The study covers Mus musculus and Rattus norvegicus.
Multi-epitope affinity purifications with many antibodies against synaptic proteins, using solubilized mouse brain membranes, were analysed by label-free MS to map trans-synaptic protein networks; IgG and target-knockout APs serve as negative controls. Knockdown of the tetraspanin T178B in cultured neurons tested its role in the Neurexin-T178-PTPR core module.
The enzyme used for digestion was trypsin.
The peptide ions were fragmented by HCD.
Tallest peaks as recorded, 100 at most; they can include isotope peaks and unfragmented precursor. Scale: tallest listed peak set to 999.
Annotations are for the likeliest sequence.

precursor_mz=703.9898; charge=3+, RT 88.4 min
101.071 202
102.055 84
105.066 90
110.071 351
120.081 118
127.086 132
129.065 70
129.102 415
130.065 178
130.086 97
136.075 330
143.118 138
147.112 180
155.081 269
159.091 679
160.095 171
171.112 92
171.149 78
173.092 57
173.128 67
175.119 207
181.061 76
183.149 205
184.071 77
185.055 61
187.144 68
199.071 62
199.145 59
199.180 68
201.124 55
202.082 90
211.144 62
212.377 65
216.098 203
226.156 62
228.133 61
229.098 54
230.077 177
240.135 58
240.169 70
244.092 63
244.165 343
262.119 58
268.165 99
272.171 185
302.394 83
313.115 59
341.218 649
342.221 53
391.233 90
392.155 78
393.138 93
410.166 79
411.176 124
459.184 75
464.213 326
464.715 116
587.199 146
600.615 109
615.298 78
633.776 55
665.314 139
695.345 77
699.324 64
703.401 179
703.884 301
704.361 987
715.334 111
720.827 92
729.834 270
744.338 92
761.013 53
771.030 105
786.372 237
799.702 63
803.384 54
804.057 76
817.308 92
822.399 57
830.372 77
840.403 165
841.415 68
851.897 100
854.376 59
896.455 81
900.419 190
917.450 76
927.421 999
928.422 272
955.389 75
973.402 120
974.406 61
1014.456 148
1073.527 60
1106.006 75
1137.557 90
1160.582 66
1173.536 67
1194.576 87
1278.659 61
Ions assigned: [(147.112, "y1 +K"), (244.165, "y2 +P"), (341.218, "y3 +P"), (171.112, "y3^2"), (715.334, "y6 +C[+71.0371]AE"), (830.372, "y7 +D"), (927.421, "y8 +P"), (464.213, "y8^2"), (1137.557, "y10 +PL"), (1194.576, "y11 +G"), (216.098, "b2 +SQ"), (459.184, "b4 +DQ"), (817.308, "b7 +WDG"), (973.402, "b9 +VG"), (129.102, "y1-H2O"), (130.086, "y1-NH3"), (226.156, "y2-H2O"), (199.071, "b2-NH3"), (313.115, "b3-H2O"), (955.389, "b9-H2O"), (268.165, "int. GPL"), (101.071, "Q immonium"), (102.055, "E immonium"), (159.091, "W immonium"), (160.095, "W immonium M+1"), (342.221, "y3 M+1"), (464.715, "y8^2 M+1"), (928.422, "y8 M+1"), (974.406, "b9 M+1")]
Peptide call: SQDQWDGVGPLPDC[+71.0371]AEPPK
Posterior probability: 0.70
Neutral mass: 2108.948 Da